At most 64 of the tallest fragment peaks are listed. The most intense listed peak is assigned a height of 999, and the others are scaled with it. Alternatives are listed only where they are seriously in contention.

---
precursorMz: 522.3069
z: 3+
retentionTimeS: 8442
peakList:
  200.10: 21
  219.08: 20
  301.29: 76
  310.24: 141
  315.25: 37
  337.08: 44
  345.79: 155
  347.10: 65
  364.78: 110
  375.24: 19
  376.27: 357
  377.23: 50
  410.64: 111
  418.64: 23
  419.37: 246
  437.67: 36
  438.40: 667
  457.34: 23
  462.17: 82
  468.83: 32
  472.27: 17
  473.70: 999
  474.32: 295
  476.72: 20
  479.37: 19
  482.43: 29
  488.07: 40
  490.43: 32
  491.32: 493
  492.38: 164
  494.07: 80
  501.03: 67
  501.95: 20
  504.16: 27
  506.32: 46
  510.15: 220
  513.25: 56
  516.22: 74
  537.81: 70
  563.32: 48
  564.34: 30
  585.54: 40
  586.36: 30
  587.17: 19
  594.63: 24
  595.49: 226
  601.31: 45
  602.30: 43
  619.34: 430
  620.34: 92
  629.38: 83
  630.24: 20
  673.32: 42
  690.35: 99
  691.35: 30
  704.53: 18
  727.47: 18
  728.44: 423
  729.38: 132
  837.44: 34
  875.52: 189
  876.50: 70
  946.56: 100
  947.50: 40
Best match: [+229.1629]-GLTGAVFAQDK[+229.1629], almost certain
Modified residues: a TMT 6/10/11-plex tag on the N-terminus and a TMT 6/10/11-plex tag on K11
Calculated monoisotopic mass: 1563.9026 Da
Error: -2.4 ppm
Intensity explained: 75%
Neutral mass: 1563.899 Da
Order not shown by the fragments: G1-A5
Peak identities:
* 473.70 = b8++
* 438.40 = b7++
* 491.32 = y2+
* 619.34 = y3+
* 728.44 = b6+
* 376.27 = y1+
* 419.37 = y5++
* 595.49 = b10++
* 875.52 = b7+
* 492.38 = y2+ M+1
* 345.79 = y4++
* 310.24 = y3++
* 729.38 = b6+ M+1
* 364.78 = b6++
* 946.56 = b8+
* 690.35 = y4+
* 620.34 = y3+ M+1
* 629.38 = b5+
* 876.50 = b7+ M+1
* 537.81 = b9++
* 377.23 = y1+ M+1
* 601.31 = y3-H2O+
* 673.32 = y4-NH3+
* 947.50 = b8+ M+1
* 315.25 = b5++
* 837.44 = y5+
* 468.83 = y6++
* 691.35 = y4+ M+1
* 630.24 = b5+ M+1

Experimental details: The sample was prepared from Rattus norvegicus. The sample: strain: Han Wistar (RjHan:WI); time: 12 weeks on diet; diet: CDAA and CSAA animals mixed in one TMT plex. Proteins were cut into peptides with trypsin. Run on Orbitrap Fusion Lumos, fragmented with CID. Fragment masses are of low resolution, good to about 0.5 m/z.